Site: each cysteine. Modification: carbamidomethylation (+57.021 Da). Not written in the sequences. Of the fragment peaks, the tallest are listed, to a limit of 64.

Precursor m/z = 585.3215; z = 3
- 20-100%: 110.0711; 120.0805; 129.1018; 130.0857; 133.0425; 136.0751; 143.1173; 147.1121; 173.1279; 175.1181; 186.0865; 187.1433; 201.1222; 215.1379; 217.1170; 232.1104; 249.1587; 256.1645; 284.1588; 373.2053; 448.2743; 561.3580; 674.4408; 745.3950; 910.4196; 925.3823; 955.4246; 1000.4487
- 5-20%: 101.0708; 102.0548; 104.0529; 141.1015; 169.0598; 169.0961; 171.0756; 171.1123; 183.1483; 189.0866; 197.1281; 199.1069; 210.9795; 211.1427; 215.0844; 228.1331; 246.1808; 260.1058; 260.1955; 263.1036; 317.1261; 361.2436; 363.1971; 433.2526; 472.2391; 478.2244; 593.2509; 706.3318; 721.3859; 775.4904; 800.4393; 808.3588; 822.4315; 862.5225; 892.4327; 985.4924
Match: YIRPTGGM(ox)STIISTLK
Confidence: 0.99
Mods: oxidation on M8 | Chemical formula: C77H132N20O24S | Monoisotopic mass: 1752.9444 Da | Precursor error: -1.0 ppm | Intensity explained: 36% | Bond coverage: 10 of 15 | Protein match: Amine oxidase (LOC116296883, A0A6P8HWT9) | Position in protein: 280-295 | Observed mass: 1752.943 Da | Order not shown by the fragments: Y1-R3, P4-G7
Identified fragments: 104.0529 = immonium M, 129.1018 = y1-H2O, 130.0857 = y1-NH3, 136.0751 = immonium Y, 147.1121 = y1, 249.1587 = a2, 260.1955 = y2, 361.2436 = y3, 373.2053 = b7++, 433.2526 = b3, 448.2743 = y4, 561.3580 = y5, 674.4408 = y6, 745.3950 = b7, 775.4904 = y7, 862.5225 = y8, 892.4327 = b8

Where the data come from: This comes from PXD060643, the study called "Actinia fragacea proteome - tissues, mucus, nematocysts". The sample originates from Actinia fragacea. Recorded for this sample: extract: SDT buffer protein extract, trypsin digest. Digestion enzyme: trypsin. Precursors were fragmented using HCD; instrument: Q Exactive HF.